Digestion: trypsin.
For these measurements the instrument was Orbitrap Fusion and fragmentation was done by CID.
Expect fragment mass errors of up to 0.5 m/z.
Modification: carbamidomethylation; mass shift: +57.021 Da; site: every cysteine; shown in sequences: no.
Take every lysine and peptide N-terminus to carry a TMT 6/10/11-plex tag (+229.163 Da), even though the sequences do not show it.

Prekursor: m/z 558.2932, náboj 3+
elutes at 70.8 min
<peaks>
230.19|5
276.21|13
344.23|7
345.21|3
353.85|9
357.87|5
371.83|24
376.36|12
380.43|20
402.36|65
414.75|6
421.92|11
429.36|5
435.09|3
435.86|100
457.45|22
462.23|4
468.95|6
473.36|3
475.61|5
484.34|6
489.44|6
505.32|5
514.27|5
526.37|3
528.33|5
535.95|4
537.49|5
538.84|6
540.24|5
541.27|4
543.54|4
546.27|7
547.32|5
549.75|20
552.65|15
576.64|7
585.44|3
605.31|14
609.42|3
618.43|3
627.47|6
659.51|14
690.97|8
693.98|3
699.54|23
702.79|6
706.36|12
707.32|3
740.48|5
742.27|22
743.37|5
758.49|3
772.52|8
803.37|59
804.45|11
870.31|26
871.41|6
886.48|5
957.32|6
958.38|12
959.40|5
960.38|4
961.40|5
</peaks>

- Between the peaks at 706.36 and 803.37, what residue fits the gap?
  The difference is 97.01, which corresponds to proline (P), residue mass 97.05.

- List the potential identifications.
  DFLHQPPFGETR
Confidence: confident

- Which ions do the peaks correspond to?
  y2 at 276.21, y4 at 462.23, y6 at 706.36, y6(2+) at 353.85, y7 at 803.37, y7(2+) at 402.36, b3 at 605.31, b4 at 742.27, b4(2+) at 371.83, b5 at 870.31, b5(2+) at 435.86, b6(2+) at 484.34, b10(2+) at 699.54, precursor-H2O(3+) at 552.65, y6 13C at 707.32, b4 13C at 743.37, y7 13C at 804.45, b5 13C at 871.41

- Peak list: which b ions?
  b3, b4, b5, b6 and b10.

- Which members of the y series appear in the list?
  y2, y4, y6 and y7.